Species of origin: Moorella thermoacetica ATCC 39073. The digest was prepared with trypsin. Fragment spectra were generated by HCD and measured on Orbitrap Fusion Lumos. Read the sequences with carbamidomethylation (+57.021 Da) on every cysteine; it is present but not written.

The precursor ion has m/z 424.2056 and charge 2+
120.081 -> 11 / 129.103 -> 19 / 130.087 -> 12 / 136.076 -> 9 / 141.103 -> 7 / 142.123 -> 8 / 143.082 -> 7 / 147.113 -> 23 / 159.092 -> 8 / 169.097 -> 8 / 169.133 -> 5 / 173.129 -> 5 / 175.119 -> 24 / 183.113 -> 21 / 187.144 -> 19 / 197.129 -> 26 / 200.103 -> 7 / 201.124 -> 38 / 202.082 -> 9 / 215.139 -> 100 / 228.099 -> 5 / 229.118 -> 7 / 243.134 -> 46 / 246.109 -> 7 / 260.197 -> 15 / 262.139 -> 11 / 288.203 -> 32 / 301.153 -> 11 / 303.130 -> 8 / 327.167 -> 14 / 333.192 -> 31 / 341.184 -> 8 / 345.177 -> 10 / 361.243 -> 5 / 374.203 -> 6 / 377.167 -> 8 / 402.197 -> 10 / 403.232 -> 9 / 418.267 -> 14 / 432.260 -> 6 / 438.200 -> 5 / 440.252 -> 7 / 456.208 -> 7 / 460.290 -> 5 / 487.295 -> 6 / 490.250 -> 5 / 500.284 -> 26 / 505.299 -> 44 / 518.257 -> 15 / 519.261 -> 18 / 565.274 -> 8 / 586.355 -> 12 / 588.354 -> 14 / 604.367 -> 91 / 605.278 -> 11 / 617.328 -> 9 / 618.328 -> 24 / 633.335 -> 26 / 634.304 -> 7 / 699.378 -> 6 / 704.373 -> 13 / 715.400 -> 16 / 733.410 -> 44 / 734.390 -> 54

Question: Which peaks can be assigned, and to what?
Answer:
* 215.139 = a2+
* 243.134 = b2+
* 147.113 = y1+
* 129.103 = y1-H2O+
* 130.087 = y1-NH3+
* 262.139 = y2+
* 605.278 = y5+
* 377.167 = y3+
* 490.250 = y4+

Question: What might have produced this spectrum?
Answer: ELDLDDK (high, 99%)
Likely interfering peptide: LEVSGTIK (2+), giving y2+ 260.197, y3+ 361.243, y4+ 418.267, y5+ 505.299, y6+ 604.367, y7+ 733.410